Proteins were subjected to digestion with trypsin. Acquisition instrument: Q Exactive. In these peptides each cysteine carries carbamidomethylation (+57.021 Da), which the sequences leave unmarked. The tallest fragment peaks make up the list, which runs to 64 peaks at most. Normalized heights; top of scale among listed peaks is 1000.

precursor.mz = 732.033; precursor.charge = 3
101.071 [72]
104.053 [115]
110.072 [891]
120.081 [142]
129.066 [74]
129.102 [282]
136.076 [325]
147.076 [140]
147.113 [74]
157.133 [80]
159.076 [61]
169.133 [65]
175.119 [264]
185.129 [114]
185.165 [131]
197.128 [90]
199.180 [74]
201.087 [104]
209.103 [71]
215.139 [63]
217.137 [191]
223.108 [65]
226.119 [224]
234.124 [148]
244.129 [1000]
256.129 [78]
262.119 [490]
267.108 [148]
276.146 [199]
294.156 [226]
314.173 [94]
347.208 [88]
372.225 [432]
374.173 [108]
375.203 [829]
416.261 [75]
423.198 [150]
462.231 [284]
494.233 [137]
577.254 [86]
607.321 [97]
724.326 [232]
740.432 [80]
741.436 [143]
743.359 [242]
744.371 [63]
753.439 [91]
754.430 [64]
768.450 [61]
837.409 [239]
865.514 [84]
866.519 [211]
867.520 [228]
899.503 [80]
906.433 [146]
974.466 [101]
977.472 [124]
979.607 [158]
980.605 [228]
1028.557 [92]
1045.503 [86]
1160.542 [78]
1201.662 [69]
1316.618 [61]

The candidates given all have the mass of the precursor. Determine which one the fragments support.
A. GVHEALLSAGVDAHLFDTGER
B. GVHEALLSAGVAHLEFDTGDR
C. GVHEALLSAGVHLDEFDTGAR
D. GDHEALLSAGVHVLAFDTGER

Result: A, GVHEALLSAGVDAHLFDTGER. Matched fragment ions of the b and y series: 13 for A, 7 for B, 7 for C and 4 for D.

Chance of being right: 99%
Marked peaks:
mz,ion
110.072,imm. H
462.231,y4
129.102,a2
175.119,y1
837.409,y7
724.326,y6
294.156,b3
276.146,b3-H2O
423.198,b4
120.081,imm. F
494.233,b5
974.466,y8
607.321,b6
314.173,int(EAL)
1045.503,y9
577.254,y5
1160.542,y10
223.108,y4-NH3^2+
1316.618,y12
Likely interfering peptide: MLELAYPDDVAAR, 2+, precursor 732.36. Ions: b3 374.173, y4 416.261, y8 906.433, y9 977.472